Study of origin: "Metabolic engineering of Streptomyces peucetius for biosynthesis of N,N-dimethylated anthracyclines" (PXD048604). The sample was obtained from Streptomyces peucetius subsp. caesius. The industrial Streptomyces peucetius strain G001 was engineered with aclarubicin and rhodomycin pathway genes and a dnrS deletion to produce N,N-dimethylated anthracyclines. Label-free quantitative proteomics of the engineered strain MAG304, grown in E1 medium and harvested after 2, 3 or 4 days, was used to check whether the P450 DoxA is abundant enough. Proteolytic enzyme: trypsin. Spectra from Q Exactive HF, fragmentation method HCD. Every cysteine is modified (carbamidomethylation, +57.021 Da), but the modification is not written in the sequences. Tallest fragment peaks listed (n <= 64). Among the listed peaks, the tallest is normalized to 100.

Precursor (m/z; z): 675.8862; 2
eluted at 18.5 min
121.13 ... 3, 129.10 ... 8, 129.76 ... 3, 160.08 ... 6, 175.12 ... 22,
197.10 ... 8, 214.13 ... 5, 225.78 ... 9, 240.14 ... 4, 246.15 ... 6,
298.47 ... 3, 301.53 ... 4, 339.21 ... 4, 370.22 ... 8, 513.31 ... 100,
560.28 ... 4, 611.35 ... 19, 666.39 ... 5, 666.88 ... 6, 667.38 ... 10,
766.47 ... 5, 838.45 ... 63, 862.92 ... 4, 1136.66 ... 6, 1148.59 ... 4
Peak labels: y1 at 175.12, PAAV internal at 339.21, b4 at 370.22, y5 at 513.31, precursor-H2O²⁺ at 666.88, precursor-NH3²⁺ at 667.38, b8 at 838.45
Match: GGVRQPKDPAAVR (0.90)
PTMs: none
Elemental formula: C57H99N21O17
Mass error: +3.7 ppm
Share of listed intensity explained: 66%
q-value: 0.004
Source protein: Uncharacterized protein (OGH68_18175, A0ABY6I883)
Position in protein: 72-84
Organism: Streptomyces peucetius
Measured neutral mass: 1349.758 Da
Order not shown by the fragments: G1-R4, Q5-D8, P9-V12